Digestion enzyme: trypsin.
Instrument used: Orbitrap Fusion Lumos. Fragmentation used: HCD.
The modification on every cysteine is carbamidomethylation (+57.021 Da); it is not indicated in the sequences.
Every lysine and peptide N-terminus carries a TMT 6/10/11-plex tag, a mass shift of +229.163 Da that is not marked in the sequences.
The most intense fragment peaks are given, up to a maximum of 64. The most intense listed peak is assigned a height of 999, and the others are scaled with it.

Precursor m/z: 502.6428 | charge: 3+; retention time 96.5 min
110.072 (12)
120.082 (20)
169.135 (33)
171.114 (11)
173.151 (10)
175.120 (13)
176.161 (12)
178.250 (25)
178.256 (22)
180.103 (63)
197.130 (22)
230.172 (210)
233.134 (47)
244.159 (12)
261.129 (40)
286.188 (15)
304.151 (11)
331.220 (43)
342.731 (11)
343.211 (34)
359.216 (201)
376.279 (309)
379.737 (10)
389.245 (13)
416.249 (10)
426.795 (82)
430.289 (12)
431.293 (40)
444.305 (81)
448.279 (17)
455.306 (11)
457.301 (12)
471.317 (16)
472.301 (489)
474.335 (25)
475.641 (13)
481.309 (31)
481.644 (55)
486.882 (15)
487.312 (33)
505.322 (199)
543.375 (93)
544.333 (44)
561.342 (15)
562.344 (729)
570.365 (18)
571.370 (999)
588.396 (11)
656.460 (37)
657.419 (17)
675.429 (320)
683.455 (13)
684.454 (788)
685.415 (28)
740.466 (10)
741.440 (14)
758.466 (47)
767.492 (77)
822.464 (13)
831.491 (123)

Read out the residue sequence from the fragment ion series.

Precursor at m/z 502.6428 and 3+, hence neutral mass 1504.907 Da.

Reading the y ions from the C-terminus, with water plus a proton (19.018) as the start:
y1 376.279: +357.261 = K(+229.16)
y2 505.322: +129.043 = E
y3 562.344: +57.022 = G
y4 675.429: +113.085 = L/I
y5 822.464: +147.035 = M(+15.99)
The last y ion falls 683.45 short of MH+, which corresponds to an unresolved gap

b-ion ladder, read starting at the N-terminus, from a single proton (1.007):
b1 359.216: +358.209 = E with the terminal +229.16
b2 472.301: +113.085 = L/I
b3 571.370: +99.069 = V
b4 684.454: +113.084 = L/I
b5 831.491: +147.037 = M(+15.99)

Answer: the peptide is EIVLM(+15.99)LGEK, with calculated mass 1504.894 Da. These steps cannot tell L from I.

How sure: 99%
Fragment ions: {"376.279": "y(1)", "505.322": "y(2)", "562.344": "y(3)", "675.429": "y(4)", "822.464": "y(5)", "359.216": "b(1)", "472.301": "b(2)", "571.370": "b(3)", "684.454": "b(4)", "831.491": "b(5)", "487.312": "y(2)-H2O", "244.159": "y(2)-H2O(2+)", "544.333": "y(3)-H2O", "657.419": "y(4)-H2O", "758.466": "y(5)-CH4SO", "767.492": "b(5)-CH4SO", "331.220": "a(1)", "444.305": "a(2)", "543.375": "a(3)", "656.460": "a(4)", "481.309": "precursor-CH4SO(3+)", "171.114": "int. LG", "233.134": "int. LM(+15.99)-CO", "261.129": "int. LM(+15.99)", "230.172": "intact tag"}